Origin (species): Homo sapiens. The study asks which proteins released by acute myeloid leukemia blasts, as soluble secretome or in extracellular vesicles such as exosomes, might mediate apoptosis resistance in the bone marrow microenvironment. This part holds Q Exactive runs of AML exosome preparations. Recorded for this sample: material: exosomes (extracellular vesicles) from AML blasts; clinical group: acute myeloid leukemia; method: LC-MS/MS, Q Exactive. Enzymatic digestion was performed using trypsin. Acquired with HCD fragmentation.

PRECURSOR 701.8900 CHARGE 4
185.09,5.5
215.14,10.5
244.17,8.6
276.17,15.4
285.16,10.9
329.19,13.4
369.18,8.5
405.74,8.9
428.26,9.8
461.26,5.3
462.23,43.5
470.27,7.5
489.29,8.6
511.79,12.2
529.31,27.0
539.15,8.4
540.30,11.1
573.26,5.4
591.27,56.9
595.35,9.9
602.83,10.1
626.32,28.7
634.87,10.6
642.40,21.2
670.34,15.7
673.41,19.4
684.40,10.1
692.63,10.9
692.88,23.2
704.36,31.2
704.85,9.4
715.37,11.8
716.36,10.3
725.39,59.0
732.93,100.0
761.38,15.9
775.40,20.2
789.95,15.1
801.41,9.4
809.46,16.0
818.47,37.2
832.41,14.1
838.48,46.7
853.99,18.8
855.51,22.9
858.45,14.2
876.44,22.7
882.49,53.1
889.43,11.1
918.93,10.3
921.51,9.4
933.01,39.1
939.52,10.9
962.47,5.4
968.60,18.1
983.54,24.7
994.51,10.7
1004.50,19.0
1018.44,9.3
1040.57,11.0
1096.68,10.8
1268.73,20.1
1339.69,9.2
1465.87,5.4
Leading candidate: (+42.01)-AAQKADVLTTGAGNPVGDKLNVITVGPR
Confidence in the match: near certain, 98%
Other possibilities: none in contention
Molecular formula: C121H206N36O40; Precursor error: +4.2 ppm; Backbone bonds with an ion: 17 of 27; Protein match: Catalase (CAT, P04040); Protein positions: 20-47; Organism: Homo sapiens; Observed mass: 2803.531 Da; Order not shown by the fragments: A1-A2, Q3-L8, G17-D18, N21-V22, G26-R28
Explained peaks: 185.09 [b_2], 215.14 [internal LT], 285.16 [a_3], 329.19 [y_3], 369.18 [internal PVGD], 428.26 [y_4], 529.31 [y_5], 634.87 [y_12 2+], 642.40 [y_6], 684.40 [y_13 2+], 732.93 [y_14 2+], 789.95 [y_15 2+], 809.46 [y_16-H2O 2+], 818.47 [y_16 2+], 838.48 [y_8-NH3], 853.99 [y_17 2+], 855.51 [y_8], 882.49 [y_18 2+], 933.01 [y_19 2+], 968.60 [y_9], 983.54 [y_20 2+], 1096.68 [y_10], 1268.73 [y_12]